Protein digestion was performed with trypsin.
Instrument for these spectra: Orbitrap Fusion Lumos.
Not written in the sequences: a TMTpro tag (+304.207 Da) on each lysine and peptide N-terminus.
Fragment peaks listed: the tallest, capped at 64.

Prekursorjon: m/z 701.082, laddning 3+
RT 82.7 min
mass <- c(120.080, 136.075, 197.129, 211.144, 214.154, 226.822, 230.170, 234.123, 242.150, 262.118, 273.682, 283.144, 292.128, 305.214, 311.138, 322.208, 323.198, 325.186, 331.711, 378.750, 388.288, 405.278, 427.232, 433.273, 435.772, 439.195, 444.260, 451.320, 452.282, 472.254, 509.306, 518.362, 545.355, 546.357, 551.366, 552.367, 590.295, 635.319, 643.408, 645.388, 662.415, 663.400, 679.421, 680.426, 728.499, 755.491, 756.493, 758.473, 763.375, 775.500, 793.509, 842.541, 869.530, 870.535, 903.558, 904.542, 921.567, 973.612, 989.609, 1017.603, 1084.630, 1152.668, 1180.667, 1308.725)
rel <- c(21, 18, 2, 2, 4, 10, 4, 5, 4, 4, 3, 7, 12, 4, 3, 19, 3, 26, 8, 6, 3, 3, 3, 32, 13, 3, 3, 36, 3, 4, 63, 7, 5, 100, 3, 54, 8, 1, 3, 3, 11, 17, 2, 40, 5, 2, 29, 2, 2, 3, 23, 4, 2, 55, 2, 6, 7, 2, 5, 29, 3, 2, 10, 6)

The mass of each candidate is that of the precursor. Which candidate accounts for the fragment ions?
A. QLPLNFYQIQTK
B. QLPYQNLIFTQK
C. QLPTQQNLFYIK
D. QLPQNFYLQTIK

A - QLPLNFYQIQTK.

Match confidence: very strong
Peak labels:
y_1 451.320
y_2 552.367
y_3 680.426
y_4 793.509
y_5 921.567
y_6 1084.630
b_1 433.273
b_2 546.357
b_3 643.408
b_4 756.493
b_5 870.535
b_6 1017.603
b_7 1180.667
b_8 1308.725
y_3-H2O 662.415
y_3-NH3 663.400
y_3-H2O^2 331.711
y_4-H2O 775.500
y_5-H2O 903.558
y_5-NH3 904.542
y_5-H2O^2 452.282
a_1 405.278
a_2 518.362
a_4 728.499
a_5 842.541
a_6 989.609
a_7 1152.668
internal LP 211.144
internal QI-CO 214.154
internal NF-CO 234.123
internal QI 242.150
internal NF 262.118
internal FY-CO 283.144
internal YQ 292.128
internal FY 311.138
internal PLN 325.186
internal FYQ 439.195
internal PLNF 472.254
internal PLNFY 635.319
internal PLNFYQ 763.375
F immonium 120.080
Y immonium 136.075
intact tag 305.214